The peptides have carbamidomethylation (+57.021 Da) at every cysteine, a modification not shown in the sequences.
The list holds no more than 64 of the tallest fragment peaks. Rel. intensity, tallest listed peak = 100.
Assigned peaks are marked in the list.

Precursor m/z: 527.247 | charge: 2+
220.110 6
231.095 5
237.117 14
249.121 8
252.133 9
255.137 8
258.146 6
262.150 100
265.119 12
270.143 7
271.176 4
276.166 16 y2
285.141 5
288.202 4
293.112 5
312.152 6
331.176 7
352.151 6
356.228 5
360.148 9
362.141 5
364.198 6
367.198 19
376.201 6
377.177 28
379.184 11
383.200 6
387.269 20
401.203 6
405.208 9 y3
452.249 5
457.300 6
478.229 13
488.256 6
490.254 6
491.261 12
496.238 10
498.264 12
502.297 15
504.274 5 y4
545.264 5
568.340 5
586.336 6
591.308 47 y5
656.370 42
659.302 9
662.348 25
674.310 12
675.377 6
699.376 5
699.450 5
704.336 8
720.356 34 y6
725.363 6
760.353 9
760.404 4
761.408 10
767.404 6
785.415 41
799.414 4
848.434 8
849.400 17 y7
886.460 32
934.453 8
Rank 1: GFEESVETR (confidence 99%)
PTMs: none
Molecular formula: C44H68N12O18
Monoisotopic mass: 1052.4775 Da
Intensity explained: 16%
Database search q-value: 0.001
Specificity: one end was not made by the enzyme
Order taken from the database: G1-F2, T8-R9

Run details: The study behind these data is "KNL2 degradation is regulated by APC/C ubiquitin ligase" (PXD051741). In terms of species, the sample is from Arabidopsis thaliana. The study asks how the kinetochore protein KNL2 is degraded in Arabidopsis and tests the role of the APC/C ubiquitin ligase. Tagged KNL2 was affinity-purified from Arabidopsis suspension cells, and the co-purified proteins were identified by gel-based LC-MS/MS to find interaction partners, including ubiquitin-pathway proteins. The enzyme used for digestion was trypsin. Acquisition was done on maXis.